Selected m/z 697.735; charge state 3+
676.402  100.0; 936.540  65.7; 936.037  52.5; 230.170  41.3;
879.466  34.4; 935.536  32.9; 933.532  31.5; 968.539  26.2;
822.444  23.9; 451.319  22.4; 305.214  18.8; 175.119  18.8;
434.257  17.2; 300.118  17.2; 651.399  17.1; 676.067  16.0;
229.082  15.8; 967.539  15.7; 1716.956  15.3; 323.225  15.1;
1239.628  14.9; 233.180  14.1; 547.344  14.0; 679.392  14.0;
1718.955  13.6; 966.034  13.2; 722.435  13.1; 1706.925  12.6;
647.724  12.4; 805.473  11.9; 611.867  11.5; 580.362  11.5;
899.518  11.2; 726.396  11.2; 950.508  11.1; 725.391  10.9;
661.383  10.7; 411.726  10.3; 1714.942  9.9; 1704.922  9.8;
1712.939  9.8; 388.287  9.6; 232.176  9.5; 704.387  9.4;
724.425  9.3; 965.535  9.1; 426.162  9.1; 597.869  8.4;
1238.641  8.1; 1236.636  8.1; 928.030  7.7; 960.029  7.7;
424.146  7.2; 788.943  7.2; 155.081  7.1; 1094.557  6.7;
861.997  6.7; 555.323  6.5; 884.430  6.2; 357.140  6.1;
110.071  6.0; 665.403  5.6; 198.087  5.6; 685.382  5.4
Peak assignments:
451.319,y1+ +K(tmtpro)
580.362,y2+ +E
651.399,y3+ +A
722.435,y4+ +A
434.257,b1+ +(tmtpro)-E
547.344,b2+ +L
661.383,b3+ +N
611.867,b5++ +K(tmtpro)E
685.382,b6++ +M(ox)
805.473,y5-CH4SO+
676.402,precursor-CH4SO+++
305.214,tag ion
Candidates:
  (tmtpro)-ELNK(tmtpro)EM(ox)AAEK(tmtpro), probable, 90%
Mods: a TMTpro tag on the N-terminus, a TMTpro tag on K4, oxidation on M6 and a TMTpro tag on K10
Calculated mass: 2090.1863 Da
Bond coverage: 8 of 9
Protein's organism: Homo sapiens
Measured neutral mass: 2090.183 Da
Residues the ladder does not order: K4-E5

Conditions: Source organism: Homo sapiens. The protease used was trypsin. Precursors were fragmented using HCD; instrument: Orbitrap Exploris 480.